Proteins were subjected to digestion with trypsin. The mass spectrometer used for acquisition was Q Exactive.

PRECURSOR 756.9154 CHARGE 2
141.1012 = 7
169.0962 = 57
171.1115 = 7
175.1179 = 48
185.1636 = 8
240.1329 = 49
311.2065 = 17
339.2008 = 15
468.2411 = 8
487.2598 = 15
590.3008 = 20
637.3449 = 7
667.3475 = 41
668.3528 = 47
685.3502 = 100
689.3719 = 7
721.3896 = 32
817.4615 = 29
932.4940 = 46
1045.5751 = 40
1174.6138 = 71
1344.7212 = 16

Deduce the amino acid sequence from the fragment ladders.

Precursor m/z = 756.9154, charge = 2+, neutral mass = 1511.816 Da.

Series: y; read from: C-terminus; start: water plus a proton (19.018):
y1 175.1179: +156.1001 = R
y(n) 590.3008: +415.1829 = a gap of unknown composition
y(n) 689.3719: +99.0711 = V
y(n) 817.4615: +128.0896 = K
y(n) 932.4940: +115.0325 = D
y(n) 1045.5751: +113.0811 = L/I
y(n) 1174.6138: +129.0387 = E
y(n) 1344.7212: +170.1074 = a mass that would fit A + V, or G + L/I
From the final y ion to the full peptide (MH+): 168.10 = a mass that would fit A + P

b series | from N-terminus | start H+ (1.007):
b2 169.0962: +168.0889 = a mass that would fit A + P
b3 240.1329: +71.0367 = A
b4 339.2008: +99.0679 = V
b5 468.2411: +129.0403 = E

Combined: <168.0889>AVELDKV<415.1829>R. These steps give only the mass of each gap. Each L may be isoleucine.

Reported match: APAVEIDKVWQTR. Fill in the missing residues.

168.0889: AP, 168.090 by calculation
415.1829: WQT, 415.186 by calculation
The whole peptide comes to 1511.810 Da, against 1511.816 measured.

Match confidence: near certain
Assigned peaks: [(141.1012, "a2"), (169.0962, "b2"), (171.1115, "internal AV"), (175.1179, "y1"), (240.1329, "b3"), (311.2065, "a4"), (339.2008, "b4"), (468.2411, "b5"), (590.3008, "y4"), (637.3449, "y10^2"), (689.3719, "y5"), (721.3896, "y12^2"), (817.4615, "y6"), (932.4940, "y7"), (1045.5751, "y8"), (1174.6138, "y9"), (1344.7212, "y11")]